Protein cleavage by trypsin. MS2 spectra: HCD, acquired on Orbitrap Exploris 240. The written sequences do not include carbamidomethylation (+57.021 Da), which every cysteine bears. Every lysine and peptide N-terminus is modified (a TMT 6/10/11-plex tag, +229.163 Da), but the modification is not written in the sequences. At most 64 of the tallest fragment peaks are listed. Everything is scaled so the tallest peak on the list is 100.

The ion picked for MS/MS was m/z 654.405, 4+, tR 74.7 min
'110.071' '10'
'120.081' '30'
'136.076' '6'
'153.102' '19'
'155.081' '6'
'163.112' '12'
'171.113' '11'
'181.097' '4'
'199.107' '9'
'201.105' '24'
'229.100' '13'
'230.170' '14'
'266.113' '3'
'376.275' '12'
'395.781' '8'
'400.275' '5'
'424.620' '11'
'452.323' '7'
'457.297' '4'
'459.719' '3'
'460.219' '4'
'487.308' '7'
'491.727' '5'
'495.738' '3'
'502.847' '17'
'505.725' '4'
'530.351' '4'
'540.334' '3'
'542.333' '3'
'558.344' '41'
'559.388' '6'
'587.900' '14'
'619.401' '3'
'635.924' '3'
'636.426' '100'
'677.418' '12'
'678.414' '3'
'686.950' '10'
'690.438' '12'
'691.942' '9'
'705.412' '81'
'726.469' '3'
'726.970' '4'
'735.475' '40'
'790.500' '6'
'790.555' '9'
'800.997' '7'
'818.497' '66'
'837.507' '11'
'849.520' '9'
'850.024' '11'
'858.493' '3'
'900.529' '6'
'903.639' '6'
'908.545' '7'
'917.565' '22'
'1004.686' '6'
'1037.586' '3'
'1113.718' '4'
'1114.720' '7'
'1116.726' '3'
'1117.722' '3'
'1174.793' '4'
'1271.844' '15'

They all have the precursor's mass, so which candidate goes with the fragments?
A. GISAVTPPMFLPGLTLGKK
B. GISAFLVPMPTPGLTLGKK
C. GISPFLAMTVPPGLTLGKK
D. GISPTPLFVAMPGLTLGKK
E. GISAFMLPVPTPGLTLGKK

Answer: B, GISAFLVPMPTPGLTLGKK.

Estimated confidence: confident
Peak assignments:
  376.28 y1+
  790.56 y3+
  395.78 y3++
  903.64 y4+
  452.32 y4++
  1004.69 y5+
  502.85 y5++
  559.39 y6++
  1174.79 y7+
  587.90 y7++
  1271.84 y8+
  636.43 y8++
  424.62 y8+++
  686.95 y9++
  735.48 y10++
  801.00 y11++
  849.52 y12++
  400.28 b2+
  487.31 b3+
  558.34 b4+
  705.41 b5+
  818.50 b6+
  917.57 b7+
  726.47 y10-H2O++
  540.33 b4-H2O+
  530.35 a4+
  677.42 a5+
  790.50 a6+
  155.08 int PG
  171.11 int GL
  181.10 int PT-H2O
  199.11 int PT
  201.11 int PM-CO
  229.10 int PM
  120.08 Imm-F
  230.17 cleaved tag
  726.97 y10-H2O++ isotope
  850.02 y12++ isotope